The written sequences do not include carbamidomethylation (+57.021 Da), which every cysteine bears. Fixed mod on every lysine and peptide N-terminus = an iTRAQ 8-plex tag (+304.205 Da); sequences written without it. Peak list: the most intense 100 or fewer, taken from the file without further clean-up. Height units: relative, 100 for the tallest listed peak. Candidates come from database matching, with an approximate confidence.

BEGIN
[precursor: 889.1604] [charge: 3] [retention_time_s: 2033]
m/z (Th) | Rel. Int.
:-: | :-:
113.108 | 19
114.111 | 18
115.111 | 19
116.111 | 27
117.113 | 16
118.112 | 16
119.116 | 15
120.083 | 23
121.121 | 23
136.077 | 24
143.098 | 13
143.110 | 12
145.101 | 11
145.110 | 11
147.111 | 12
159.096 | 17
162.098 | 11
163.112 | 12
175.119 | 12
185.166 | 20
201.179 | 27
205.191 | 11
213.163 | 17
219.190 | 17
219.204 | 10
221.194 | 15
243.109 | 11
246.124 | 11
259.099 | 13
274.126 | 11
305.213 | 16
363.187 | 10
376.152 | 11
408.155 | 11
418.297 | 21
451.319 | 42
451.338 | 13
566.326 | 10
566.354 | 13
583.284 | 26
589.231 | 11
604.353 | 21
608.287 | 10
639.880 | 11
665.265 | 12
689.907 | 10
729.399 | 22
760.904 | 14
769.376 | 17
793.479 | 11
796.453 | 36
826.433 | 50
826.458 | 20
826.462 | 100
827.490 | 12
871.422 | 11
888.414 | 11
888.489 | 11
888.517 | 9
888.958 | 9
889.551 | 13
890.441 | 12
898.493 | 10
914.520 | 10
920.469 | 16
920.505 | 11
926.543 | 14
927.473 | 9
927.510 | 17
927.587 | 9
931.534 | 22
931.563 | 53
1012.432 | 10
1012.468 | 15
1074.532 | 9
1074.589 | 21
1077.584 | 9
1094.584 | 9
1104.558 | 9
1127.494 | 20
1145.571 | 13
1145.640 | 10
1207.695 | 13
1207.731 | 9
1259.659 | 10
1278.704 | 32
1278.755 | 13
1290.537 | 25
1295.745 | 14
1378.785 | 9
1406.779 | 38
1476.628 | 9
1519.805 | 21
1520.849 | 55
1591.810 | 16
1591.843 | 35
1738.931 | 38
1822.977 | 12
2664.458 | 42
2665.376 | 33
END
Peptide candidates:
#1 LLREDYLAQNAFTPYDK - high, 99%
Modified residues: only the fixed ones | Molecular formula: C108[13C]14H189N29[15N]2O35 | Precursor mass error: +8.3 ppm | Explained intensity: 45% | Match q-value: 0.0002 | Source protein: V-type proton ATPase catalytic subunit A (Ahy_A04g021649, A0A445DLJ6) | Order not shown by the fragments: L2-D5, Y6-L7
Peak identities: 451.32 is y1 | 566.35 is y2 | 729.40 is y3 | 826.46 is y4 | 927.51 is y5 | 1074.59 is y6 | 1259.66 is y8 | 418.30 is b1 | 931.56 is b5 | 1207.70 is b7 | 604.35 is b7(2+) | 1278.76 is b8 | 639.88 is b8(2+) | 1406.78 is b9 | 1520.85 is b10 | 1591.84 is b11 | 796.45 is b11(2+) | 1738.93 is b12 | 920.51 is b13(2+) | 914.52 is b5-NH3 | 1077.58 is b6-NH3 | 1822.98 is b13-NH3 | 376.15 is internal PYD | 136.08 is Y immonium | 305.21 is intact tag | 113.11 is reporter | 114.11 is reporter | 115.11 is reporter | 116.11 is reporter | 117.11 is reporter | 118.11 is reporter | 119.12 is reporter | 121.12 is reporter

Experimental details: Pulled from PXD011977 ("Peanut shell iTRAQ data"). Sample origin: Arachis hypogaea. Sample details: run type: fraction series; material: shell; extract: high-pH reversed-phase peptide fraction; itraq channels: mixed treatment conditions. Proteins were digested with trypsin. The experiment used TripleTOF 5600 as its mass spectrometer.